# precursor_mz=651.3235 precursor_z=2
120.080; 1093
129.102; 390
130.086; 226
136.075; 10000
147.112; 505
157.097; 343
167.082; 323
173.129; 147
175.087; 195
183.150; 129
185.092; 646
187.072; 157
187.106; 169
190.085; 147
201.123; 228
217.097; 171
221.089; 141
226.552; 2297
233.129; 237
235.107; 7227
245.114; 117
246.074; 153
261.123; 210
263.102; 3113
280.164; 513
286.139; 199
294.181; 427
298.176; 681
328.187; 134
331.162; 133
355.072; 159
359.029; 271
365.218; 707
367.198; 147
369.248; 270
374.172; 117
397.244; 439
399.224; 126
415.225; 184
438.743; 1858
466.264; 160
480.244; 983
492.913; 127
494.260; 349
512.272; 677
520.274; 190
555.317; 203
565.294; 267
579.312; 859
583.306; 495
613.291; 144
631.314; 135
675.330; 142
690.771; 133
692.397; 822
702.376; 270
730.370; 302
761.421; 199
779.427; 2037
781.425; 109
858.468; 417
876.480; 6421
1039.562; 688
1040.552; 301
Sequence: DFYPSLVDAFK
Match confidence: 99%
Other contenders: none found
PTMs: none | Molecular formula: C63H88N12O18 | Theoretical neutral mass: 1300.6340 Da | Precursor error: -1.2 ppm | Cleavages seen: 9 of 10 | Protein: ABC transporter substrate-binding protein (CBS1_05495, A0ABX5QRX1) | Residues: 115-125 | Neutral mass: 1300.632 Da | Termini: one end was not made by the enzyme
Matched peaks: [(147.112, "y1"), (294.181, "y2"), (365.218, "y3"), (480.244, "y4"), (579.312, "y5"), (692.397, "y6"), (779.427, "y7"), (876.480, "y8"), (438.743, "y8^2+"), (520.274, "y9^2+"), (263.102, "b2"), (129.102, "y1-H2O"), (130.086, "y1-NH3"), (761.421, "y7-H2O"), (858.468, "y8-H2O"), (235.107, "a2"), (157.097, "int PS-CO"), (167.082, "int PS-H2O"), (173.129, "int SL-CO"), (185.092, "int PS"), (187.072, "int DA"), (201.123, "int SL"), (233.129, "int YP-CO"), (261.123, "int YP"), (280.164, "int PSL-H2O"), (286.139, "int VDA"), (298.176, "int PSL"), (328.187, "int LVD"), (397.244, "int PSLV"), (399.224, "int LVDA"), (512.272, "int PSLVD"), (583.306, "int PSLVDA"), (120.080, "imm. F"), (136.075, "imm. Y")]

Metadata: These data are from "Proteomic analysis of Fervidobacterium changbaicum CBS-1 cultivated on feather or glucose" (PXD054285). The biological material was derived from Fervidobacterium changbaicum. Experimental condition: strain: CBS-1; genome: CP026721. enzyme=trypsin. Acquisition instrument: Orbitrap Exploris 480.